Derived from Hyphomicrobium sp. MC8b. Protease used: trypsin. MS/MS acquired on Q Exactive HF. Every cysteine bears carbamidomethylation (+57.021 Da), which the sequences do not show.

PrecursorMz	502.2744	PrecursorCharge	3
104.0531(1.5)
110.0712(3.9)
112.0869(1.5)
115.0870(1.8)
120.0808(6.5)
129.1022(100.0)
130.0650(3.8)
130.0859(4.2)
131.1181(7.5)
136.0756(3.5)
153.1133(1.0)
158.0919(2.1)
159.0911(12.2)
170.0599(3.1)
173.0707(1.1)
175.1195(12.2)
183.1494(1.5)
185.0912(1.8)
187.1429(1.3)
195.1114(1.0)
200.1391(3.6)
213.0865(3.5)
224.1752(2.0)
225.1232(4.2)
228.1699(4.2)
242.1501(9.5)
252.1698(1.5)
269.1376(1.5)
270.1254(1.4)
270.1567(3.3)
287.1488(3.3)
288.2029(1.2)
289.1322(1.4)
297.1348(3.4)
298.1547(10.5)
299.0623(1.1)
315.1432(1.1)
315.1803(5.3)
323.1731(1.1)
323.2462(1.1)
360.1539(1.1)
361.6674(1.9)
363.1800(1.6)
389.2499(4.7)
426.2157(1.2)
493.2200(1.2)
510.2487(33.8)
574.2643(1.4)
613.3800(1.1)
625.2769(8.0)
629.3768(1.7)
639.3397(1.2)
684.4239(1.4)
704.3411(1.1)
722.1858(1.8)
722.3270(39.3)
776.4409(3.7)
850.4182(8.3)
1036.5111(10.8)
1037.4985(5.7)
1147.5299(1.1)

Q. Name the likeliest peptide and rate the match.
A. VKLQWKPDFGMR
ID confidence: almost certain

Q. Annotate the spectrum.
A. 722.3270 = y6, 510.2487 = y4, 159.0911 = immonium W, 175.1195 = y1, 242.1501 = internal-LQ, 850.4182 = y7, 625.2769 = y5, 120.0808 = immonium F, 315.1803 = internal-WK, 228.1699 = b2, 213.0865 = internal-PD, 287.1488 = internal-QW-CO, 158.0919 = y1-NH3, 361.6674 = y6++, 185.0912 = internal-PD-CO, 363.1800 = y3, 112.0869 = immonium R-NH3, 104.0531 = immonium M, 289.1322 = y2-NH3, 574.2643 = y9-NH3++, 493.2200 = y4-NH3, 1147.5299 = y9-NH3, 315.1432 = internal-QW, 323.2462 = b3-H2O, 360.1539 = internal-PDF

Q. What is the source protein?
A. Lysine--tRNA ligase (lysS, A0A1I7MXR0, Hyphomicrobium facile), residues 240 to 251.

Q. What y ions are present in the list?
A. y1, y3, y4, y5, y6 and y7.